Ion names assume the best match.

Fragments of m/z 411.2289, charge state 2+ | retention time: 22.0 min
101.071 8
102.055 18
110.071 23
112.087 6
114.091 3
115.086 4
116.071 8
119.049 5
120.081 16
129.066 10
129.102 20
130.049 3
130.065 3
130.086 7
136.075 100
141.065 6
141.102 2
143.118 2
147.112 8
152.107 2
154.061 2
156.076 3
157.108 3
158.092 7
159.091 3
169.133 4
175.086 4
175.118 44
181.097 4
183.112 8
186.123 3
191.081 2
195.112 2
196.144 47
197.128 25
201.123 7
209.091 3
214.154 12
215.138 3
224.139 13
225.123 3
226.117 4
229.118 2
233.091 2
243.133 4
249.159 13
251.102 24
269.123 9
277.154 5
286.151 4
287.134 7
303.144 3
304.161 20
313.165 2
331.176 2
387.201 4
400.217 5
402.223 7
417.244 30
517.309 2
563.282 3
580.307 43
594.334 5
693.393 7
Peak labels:
175.118 y(1)+ +R
417.244 y(3)+ +EL
580.307 y(4)+ +Y
693.393 y(5)+ +L
129.066 b(2)+ +AG
157.108 y(1)-H2O+
158.092 y(1)-NH3+
400.217 y(3)-NH3+
563.282 y(4)-NH3+
224.139 b(3)-H2O+
387.201 b(4)-H2O+
101.071 a(2)+
214.154 a(3)+
402.223 parent-H2O++
215.138 internal-EL-CO
225.123 internal-EL-H2O
243.133 internal-EL
249.159 internal-LY-CO
277.154 internal-LY
102.055 immonium E
112.087 immonium R-NH3
136.075 immonium Y
Peptide candidates: {"AGLYELR": "about even, 50%", "AGLYLER": "about even, 45%"}
The peaks leave doubt about the order of one residue pair.

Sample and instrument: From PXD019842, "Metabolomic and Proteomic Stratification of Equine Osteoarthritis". The origin of the sample is Equus caballus. The protein sample was treated with trypsin for digestion. The instrument was Q Exactive.